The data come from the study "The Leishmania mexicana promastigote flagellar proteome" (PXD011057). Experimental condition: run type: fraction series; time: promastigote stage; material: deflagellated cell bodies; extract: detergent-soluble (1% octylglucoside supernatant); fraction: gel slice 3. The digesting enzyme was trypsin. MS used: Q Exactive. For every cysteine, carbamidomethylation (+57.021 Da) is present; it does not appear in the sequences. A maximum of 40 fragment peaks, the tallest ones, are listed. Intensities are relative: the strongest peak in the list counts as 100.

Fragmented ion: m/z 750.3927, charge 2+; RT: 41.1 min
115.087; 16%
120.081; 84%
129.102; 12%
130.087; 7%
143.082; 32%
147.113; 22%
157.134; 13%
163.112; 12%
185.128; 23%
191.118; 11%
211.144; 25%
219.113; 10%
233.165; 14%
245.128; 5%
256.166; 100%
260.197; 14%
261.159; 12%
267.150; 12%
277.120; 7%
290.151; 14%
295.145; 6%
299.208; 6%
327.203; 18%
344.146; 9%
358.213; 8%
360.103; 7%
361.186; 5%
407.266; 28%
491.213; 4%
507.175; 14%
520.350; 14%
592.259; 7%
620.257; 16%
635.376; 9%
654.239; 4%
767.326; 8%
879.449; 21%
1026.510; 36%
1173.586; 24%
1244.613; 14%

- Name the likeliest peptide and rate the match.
  AALAFFEDDLFLK
Assignment confidence: 99%

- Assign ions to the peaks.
  256.166 is b3, 120.081 is immonium F, 1026.510 is y8, 143.082 is b2, 407.266 is y3, 1173.586 is y9, 185.128 is int. AL, 147.113 is y1, 879.449 is y7, 327.203 is b4, 115.087 is a2, 520.350 is y4, 260.197 is y2, 233.165 is int. LF-CO, 507.175 is int. FEDD, 1244.613 is y10, 157.134 is int. AL-CO, 129.102 is y1-H2O, 267.150 is int. FF-CO, 261.159 is int. LF, 191.118 is int. AF-CO, 219.113 is int. AF, 344.146 is int. DDL, 635.376 is y5, 277.120 is int. FE, 130.087 is y1-NH3, 360.103 is int. EDD, 295.145 is int. FF, 299.208 is a4, 491.213 is int. DDLF

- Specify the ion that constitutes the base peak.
  m/z 256.166 is labelled b3, which refers to the first 3 residues (AAL), charge 1+.

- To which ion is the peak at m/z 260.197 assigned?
  Peak m/z 260.197 -> y2: the last 2 residues (LK), charge 1+.